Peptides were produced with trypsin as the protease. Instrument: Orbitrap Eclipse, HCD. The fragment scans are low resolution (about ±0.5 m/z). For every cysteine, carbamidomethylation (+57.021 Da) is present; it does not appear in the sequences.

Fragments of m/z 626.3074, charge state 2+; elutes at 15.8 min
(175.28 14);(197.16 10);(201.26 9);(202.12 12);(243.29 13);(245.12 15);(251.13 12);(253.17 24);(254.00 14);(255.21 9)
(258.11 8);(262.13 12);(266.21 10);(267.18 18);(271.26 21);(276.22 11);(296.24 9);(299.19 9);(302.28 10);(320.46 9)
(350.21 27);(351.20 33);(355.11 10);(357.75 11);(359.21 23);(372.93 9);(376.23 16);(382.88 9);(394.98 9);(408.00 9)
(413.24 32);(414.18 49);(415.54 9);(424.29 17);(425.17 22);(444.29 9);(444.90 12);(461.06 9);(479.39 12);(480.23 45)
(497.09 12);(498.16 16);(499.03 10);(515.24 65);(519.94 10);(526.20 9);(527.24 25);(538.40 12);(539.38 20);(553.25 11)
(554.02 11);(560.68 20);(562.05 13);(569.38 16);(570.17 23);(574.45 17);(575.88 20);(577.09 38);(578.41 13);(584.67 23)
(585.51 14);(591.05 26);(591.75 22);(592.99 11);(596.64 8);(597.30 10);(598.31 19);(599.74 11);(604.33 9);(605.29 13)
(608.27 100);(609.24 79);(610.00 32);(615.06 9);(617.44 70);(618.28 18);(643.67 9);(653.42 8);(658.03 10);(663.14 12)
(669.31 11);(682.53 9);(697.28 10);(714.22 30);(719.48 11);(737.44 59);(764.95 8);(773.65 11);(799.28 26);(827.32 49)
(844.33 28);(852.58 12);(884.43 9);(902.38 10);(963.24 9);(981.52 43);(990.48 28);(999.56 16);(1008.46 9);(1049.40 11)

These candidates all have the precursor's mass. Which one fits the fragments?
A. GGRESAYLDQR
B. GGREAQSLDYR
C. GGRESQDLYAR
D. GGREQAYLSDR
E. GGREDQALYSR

Choose E, GGREDQALYSR. The b and y ion matches total 9 for A, 10 for B, 10 for C, 9 for D and 20 for E.

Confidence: 99%
Interpreted peaks:
mz,ion
175.28,y_1
243.29,a_3
253.17,b_3-H2O
262.13,y_2
271.26,b_3
414.18,b_8++
425.17,y_3
498.16,b_5-NH3
515.24,b_5
538.40,y_4
617.44,prec-H2O++
697.28,b_7-NH3
714.22,b_7
737.44,y_6
827.32,b_8
852.58,y_7
981.52,y_8
990.48,b_9